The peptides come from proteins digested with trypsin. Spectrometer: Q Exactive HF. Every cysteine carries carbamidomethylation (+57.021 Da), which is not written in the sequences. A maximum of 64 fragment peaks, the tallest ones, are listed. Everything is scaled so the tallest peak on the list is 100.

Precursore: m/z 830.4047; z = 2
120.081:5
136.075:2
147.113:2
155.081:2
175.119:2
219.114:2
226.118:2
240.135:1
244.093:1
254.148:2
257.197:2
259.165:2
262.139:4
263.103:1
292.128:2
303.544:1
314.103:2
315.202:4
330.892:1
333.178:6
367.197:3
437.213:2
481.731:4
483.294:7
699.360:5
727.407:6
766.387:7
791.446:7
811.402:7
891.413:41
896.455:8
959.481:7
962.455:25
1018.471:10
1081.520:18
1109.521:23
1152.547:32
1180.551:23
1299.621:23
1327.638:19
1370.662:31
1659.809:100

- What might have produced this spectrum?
  RLEFETDAFAFADK (confident, 99%)

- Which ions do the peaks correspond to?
  120.081  imm F
147.113  y1
262.139  y2
333.178  y3
437.213  b7-H2O²⁺
481.731  b8²⁺
891.413  b7
962.455  b8
1109.521  b9
1180.551  b10
1327.638  b11

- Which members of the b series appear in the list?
  b7, b8, b9, b10 and b11.

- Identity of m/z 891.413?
  It is b7 at m/z 891.413: the first 7 residues (RLEFETD), charge 1+.

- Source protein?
  TPM domain-containing protein (CHLRE_03g182150v5, A8JH60), residues 115 to 128.